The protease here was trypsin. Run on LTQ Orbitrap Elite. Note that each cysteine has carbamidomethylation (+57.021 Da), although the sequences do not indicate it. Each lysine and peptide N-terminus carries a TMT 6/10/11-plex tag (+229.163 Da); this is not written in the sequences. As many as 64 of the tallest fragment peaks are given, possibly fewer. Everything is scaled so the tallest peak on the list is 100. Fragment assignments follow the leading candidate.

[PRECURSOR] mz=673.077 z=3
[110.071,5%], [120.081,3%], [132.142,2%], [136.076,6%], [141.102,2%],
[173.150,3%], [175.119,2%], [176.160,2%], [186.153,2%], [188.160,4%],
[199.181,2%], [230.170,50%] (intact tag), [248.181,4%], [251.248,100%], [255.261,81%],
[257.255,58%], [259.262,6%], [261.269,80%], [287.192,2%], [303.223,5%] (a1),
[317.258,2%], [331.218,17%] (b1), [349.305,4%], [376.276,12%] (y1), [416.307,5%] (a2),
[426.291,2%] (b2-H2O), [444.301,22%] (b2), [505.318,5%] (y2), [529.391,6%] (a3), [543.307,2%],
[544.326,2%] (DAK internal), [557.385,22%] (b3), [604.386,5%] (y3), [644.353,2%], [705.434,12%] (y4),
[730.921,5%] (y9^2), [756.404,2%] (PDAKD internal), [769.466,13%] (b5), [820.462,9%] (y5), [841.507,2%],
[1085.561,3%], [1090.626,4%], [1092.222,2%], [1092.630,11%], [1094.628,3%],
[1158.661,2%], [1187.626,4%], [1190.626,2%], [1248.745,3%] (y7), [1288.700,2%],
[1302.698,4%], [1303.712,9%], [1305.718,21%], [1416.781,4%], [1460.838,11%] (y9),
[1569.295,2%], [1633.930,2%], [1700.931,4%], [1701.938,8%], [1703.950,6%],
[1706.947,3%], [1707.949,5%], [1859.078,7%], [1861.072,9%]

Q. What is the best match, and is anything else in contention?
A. TLLPDAKDTVEK
Confidence in the match: 0.99

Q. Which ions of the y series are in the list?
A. y1, y2, y3, y4, y5, y7 and y9.

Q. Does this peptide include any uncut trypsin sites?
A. 1 missed: after K7.